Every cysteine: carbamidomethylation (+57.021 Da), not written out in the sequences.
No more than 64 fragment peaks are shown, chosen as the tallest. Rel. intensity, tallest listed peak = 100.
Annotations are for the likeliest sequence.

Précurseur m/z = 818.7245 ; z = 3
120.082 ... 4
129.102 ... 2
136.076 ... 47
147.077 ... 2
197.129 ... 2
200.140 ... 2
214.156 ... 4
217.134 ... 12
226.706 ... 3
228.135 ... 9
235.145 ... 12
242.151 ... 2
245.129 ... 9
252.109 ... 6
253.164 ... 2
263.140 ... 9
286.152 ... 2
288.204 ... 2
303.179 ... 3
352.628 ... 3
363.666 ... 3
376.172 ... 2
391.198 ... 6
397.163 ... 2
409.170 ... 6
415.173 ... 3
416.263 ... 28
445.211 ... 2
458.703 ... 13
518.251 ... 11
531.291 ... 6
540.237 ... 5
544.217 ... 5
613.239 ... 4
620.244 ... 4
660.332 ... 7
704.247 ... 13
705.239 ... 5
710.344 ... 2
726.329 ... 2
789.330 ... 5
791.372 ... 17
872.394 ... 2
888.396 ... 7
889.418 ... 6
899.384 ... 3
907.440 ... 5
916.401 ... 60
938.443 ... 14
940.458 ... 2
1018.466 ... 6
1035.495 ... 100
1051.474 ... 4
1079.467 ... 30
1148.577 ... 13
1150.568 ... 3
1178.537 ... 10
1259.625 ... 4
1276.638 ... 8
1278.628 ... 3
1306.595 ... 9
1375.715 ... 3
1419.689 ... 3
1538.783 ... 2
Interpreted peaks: [(147.077, "y1"), (303.179, "y2"), (416.263, "y3"), (531.291, "y4"), (660.332, "y5"), (791.372, "y6"), (938.443, "y7"), (1035.495, "y8"), (518.251, "y8^2"), (1148.577, "y9"), (1276.638, "y10"), (1375.715, "y11"), (1538.783, "y12"), (252.109, "b2"), (415.173, "b3"), (544.217, "b4"), (704.247, "b5"), (352.628, "b5^2"), (409.170, "b6^2"), (916.401, "b7"), (458.703, "b7^2"), (1079.467, "b8"), (540.237, "b8^2"), (1178.537, "b9"), (1306.595, "b10"), (1419.689, "b11"), (710.344, "b11^2"), (286.152, "y2-NH3"), (1018.466, "y8-NH3"), (1259.625, "y10-NH3"), (397.163, "b3-H2O"), (899.384, "b7-NH3"), (889.418, "b14-NH3^2"), (1051.474, "a8"), (200.140, "VQ-CO internal"), (214.156, "QL-CO internal"), (217.134, "PF-CO internal"), (228.135, "VQ internal"), (235.145, "VY-CO internal"), (242.151, "QL internal"), (245.129, "PF internal"), (263.140, "VY internal"), (376.172, "PFM internal"), (391.198, "YVQ internal"), (620.244, "PFMED internal"), (120.082, "imm(F)"), (136.076, "imm(Y)")]
Peptide call: HNYECLVYVQLPFMEDLRQ, confident
Modifications: only the fixed ones | Precursor error: +0.4 ppm | Explained intensity: 91% | Cleavages seen: 17 of 18 | Protein: X-ray repair cross-complementing protein 5 (XRCC5, P13010) | Neutral mass: 2453.152 Da

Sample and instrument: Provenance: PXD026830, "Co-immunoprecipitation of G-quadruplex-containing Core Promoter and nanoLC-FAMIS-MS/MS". Species sampled: Homo sapiens. enzyme=trypsin. Acquired on Orbitrap Exploris 480 with HCD.